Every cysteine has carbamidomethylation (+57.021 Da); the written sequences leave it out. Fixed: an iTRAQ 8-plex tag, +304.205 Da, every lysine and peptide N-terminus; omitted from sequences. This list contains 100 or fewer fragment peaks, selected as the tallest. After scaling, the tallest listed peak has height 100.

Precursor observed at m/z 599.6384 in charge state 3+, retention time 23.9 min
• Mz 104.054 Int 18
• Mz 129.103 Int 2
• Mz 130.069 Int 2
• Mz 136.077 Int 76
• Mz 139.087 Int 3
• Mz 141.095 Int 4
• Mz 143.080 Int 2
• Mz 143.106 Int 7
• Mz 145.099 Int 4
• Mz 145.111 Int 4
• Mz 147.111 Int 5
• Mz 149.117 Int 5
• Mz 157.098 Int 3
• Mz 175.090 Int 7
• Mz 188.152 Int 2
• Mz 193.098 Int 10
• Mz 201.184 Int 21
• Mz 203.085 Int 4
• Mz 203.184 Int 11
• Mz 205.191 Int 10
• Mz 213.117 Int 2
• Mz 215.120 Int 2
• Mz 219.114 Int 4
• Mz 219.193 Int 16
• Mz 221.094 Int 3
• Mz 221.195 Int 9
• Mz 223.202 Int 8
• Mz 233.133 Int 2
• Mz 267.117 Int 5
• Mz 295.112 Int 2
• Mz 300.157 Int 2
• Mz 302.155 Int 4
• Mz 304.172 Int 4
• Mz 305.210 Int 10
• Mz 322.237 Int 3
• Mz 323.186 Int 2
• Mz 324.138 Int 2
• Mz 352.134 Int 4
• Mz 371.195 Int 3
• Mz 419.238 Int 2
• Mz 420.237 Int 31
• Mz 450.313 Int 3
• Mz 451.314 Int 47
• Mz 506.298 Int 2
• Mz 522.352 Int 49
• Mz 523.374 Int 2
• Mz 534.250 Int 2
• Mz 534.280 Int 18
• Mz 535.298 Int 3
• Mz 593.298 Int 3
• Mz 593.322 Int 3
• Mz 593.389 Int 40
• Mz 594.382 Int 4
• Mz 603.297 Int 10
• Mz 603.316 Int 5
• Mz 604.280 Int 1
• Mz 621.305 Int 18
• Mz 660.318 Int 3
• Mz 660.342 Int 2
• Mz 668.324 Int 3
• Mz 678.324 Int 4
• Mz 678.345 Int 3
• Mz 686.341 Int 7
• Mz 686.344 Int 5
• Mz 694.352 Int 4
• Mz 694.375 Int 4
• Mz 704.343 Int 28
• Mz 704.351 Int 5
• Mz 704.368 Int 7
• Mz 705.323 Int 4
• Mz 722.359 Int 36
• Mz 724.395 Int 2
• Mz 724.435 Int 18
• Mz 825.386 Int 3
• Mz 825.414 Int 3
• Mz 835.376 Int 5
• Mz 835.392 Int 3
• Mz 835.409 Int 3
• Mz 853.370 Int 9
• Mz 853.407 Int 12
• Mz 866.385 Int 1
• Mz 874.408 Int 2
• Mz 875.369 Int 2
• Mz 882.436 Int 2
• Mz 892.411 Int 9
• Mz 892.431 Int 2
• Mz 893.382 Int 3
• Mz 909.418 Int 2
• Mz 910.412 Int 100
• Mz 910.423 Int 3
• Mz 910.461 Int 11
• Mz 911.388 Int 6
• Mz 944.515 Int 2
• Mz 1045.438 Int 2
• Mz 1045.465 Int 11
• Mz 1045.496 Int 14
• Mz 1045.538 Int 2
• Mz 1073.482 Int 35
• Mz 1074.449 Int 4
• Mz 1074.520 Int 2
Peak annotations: 104.054 is imm(M); 136.077 is imm(Y); 143.080 is AA internal; 175.090 is MA-CO internal; 203.085 is MA internal; 295.112 is YM internal; 305.210 is whole tag; 420.237 is b1; 451.314 is y1; 522.352 is y2; 534.280 is b2; 593.322 is a3; 593.389 is y3; 603.297 is b3-H2O; 604.280 is b3-NH3; 621.305 is b3; 704.351 is b4-H2O; 705.323 is b4-NH3; 722.359 is b4; 724.435 is y4; 835.392 is b5-H2O; 853.407 is b5; 892.411 is b6-H2O; 893.382 is b6-NH3; 910.423 is b6; 944.515 is y6; 1073.482 is b7
Candidate peptides:
- DNSTMGYMAAK (high)
Chemical formula: C62[13C]14H125N19[15N]2O24S2 | Monoisotopic mass: 1795.9058 Da | Precursor error: -6.9 ppm | Matched intensity: 51% | Cleavages seen: 10 of 10 | Precursor neutral mass: 1795.893 Da

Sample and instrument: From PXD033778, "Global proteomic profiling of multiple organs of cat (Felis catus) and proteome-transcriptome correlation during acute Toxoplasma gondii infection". Source species: Felis catus. Sample conditions: time: 7 days post-infection. Digestion was done with trypsin. Mass spectrometer: TripleTOF 5600.